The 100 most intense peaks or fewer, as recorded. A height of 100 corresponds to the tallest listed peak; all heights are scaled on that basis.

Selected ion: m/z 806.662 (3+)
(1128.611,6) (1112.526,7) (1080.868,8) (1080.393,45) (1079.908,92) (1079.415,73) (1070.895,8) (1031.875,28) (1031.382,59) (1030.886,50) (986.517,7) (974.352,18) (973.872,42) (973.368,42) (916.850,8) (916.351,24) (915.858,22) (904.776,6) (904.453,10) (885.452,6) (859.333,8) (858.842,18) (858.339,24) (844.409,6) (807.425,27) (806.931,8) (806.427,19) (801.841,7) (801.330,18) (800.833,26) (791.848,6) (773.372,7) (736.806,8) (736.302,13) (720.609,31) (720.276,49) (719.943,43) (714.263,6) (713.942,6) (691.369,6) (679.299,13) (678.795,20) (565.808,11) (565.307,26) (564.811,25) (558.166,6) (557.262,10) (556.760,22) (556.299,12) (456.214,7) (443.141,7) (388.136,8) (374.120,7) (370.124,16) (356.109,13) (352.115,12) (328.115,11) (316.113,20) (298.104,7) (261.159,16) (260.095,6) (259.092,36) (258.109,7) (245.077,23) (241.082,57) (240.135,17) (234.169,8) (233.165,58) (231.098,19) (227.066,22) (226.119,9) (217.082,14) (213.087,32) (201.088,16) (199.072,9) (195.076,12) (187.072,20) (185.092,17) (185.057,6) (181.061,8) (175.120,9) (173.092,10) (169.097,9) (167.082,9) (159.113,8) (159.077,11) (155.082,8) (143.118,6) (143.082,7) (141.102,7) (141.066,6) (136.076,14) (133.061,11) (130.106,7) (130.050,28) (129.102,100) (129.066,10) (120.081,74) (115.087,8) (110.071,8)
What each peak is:
- 1079.91: y17^2 M+1
- 120.08: imm(F)
- 1079.42: y17^2
- 1031.38: y16^2 M+1
- 233.17: a2
- 1030.89: y16^2
- 720.28: y17^3 M+1
- 719.94: y17^3
- 973.37: y15^2
- 973.87: y15^2 M+1
- 720.61: y17^3 M+2
- 1031.88: y16^2 M+2
- 800.83: y12^2
- 858.34: y13^2
- 556.76: y8^2
- 915.86: y14^2
- 678.80: y10^2
- 858.84: y13^2 M+1
- 801.33: y12^2 M+1
- 261.16: b2
- 136.08: imm(Y)
- 736.30: y11^2
- 356.11: EDE-H2O internal
- 679.30: y10^2 M+1
- 328.12: PDD internal
- 557.26: y8^2 M+1
- 175.12: y1
- 234.17: a2 M+1
- 1070.90: y17-NH3^2
- 736.81: y11^2 M+1
- 374.12: EDE internal
- 443.14: PDDD internal
- 1112.53: y8
- 558.17: PDDDD internal
- 691.37: y5
What it could be:
- FLPDDDDEDEDEYESRSWR	high, 99%
Modified residues: none
Molecular formula: C102H140N26O43
Theoretical neutral mass: 2416.9568 Da
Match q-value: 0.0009
Organism: Homo sapiens
Residues whose order the peaks leave open: F1-L2, E10-D11, E12-E14, S15-W18

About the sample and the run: The sample originates from Homo sapiens. The spectra come from peptides that were not subjected to protease digestion. Fragmentation by HCD; spectra measured on Orbitrap Exploris 480.